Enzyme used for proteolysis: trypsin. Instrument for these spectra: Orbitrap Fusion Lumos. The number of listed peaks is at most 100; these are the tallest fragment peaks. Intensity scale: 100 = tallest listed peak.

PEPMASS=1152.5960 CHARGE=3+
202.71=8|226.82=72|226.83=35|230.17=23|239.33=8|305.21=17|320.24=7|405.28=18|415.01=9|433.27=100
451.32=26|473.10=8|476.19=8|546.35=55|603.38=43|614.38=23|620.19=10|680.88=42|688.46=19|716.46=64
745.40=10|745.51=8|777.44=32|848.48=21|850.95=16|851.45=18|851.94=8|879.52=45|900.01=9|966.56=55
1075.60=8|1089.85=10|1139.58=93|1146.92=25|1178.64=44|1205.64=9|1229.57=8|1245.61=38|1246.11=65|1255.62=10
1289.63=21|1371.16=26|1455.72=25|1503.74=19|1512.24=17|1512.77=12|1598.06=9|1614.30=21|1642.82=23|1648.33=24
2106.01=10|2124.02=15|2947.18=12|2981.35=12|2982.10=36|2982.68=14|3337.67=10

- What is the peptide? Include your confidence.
  (tmtpro)-QIGIYSPN(deam)GQQYTPQDREQVAYYK(tmtpro) [98%]

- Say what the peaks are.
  {"451.32": "y1 +K(tmtpro)", "614.38": "y2 +Y", "777.44": "y3 +Y", "848.48": "y4 +A", "680.88": "y8^2", "850.95": "y11^2 +PQD", "1139.58": "y16^2", "1245.61": "y18^2 +PN(deam)", "1455.72": "y22^2", "1512.24": "y23^2 +I", "433.27": "b1 +(tmtpro)-Q", "546.35": "b2 +I", "603.38": "b3 +G", "716.46": "b4 +I", "879.52": "b5 +Y", "966.56": "b6 +S", "1178.64": "b8 +PN(deam)", "1503.74": "y23-17^2", "1246.11": "b19-18^2", "405.28": "a1", "688.46": "a4", "1146.92": "precursor-17^3", "305.21": "cleaved tag", "851.45": "y11^2 13C"}